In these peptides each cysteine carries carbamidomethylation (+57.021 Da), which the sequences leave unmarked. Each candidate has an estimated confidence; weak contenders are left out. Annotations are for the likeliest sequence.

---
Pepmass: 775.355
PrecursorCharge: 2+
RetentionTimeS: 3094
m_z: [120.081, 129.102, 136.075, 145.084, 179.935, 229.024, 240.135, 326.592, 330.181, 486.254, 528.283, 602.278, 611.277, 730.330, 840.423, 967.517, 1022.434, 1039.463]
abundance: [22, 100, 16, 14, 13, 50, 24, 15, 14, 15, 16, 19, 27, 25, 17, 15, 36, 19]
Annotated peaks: 528.283 [y4], 486.254 [b4], 730.330 [b6 +ED], 1022.434 [b8 +EY], 611.277 [b10 2+ +KA], 240.135 [b2-H2O], 602.278 [b10-H2O 2+], 120.081 [F immonium], 136.075 [Y immonium]
Sequence: KEVEEDEYKAFY [0.90]
Mods: none | Formula: C71H100N14O25 | Calculated monoisotopic mass: 1548.6984 Da | Explained intensity: 44% | Backbone bonds with an ion: 4 of 11 | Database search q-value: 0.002 | Organism: Homo sapiens | Order not shown by the fragments: K1-E4, E5-D6, E7-Y8, K9-A10, F11-Y12

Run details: Organism(s): Homo sapiens. Sample details: material: frontal cortex; clinical group: Alzheimer's disease. Cleavage enzyme: Lys-N. Spectra from Orbitrap Eclipse, fragmentation method HCD.